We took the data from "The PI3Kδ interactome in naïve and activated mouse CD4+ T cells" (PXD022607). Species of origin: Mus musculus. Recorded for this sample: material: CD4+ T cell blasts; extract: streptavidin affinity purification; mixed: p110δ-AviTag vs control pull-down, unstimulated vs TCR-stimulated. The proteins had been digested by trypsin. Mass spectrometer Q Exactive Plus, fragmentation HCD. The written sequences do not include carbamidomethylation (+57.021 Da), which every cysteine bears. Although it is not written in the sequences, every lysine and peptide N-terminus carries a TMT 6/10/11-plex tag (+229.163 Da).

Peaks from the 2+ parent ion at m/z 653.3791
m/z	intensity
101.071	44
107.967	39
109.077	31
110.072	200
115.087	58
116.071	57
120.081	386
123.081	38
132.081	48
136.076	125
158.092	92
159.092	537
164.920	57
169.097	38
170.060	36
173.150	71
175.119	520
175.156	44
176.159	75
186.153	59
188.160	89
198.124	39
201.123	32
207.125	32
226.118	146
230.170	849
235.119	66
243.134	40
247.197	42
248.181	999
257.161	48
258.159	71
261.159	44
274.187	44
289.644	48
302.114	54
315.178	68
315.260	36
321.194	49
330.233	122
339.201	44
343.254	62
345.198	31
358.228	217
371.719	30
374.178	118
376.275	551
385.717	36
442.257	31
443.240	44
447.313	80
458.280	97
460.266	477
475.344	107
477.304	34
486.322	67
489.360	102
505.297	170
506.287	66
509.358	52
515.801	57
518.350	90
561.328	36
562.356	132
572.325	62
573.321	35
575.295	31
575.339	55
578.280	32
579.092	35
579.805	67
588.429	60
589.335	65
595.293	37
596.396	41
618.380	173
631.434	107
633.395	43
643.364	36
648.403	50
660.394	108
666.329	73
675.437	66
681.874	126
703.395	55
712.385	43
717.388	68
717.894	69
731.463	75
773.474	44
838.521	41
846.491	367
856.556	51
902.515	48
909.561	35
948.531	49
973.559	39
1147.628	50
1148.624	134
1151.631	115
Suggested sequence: QFLIDWVR, probability 99%
Modified residues: only the fixed ones
Molecular formula: C60[13C]4H97N14[15N]O14
Calculated monoisotopic mass: 1304.7444 Da
Error: -0.6 ppm
Share of listed intensity explained: 40%
Bonds covered: 7 of 7
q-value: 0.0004
From protein: ATP-dependent RNA helicase DHX29 (Dhx29, Q6PGC1)
Residues: 379-386
Species: Mus musculus
Precursor neutral mass: 1304.744 Da
Fragment assignments:
- whole tag, 230.170
- W immonium, 159.092
- y1, 175.119
- y3, 460.266
- F immonium, 120.081
- b5, 846.491
- b1, 358.228
- b3, 618.380
- b2, 505.297
- a1, 330.233
- y1-NH3, 158.092
- b4, 731.463
- y7, 948.531
- y2-NH3, 257.161
- y3-NH3, 443.240
- y2, 274.187
- Q immonium, 101.071
- a2, 477.304
- y3-H2O, 442.257
- y4, 575.295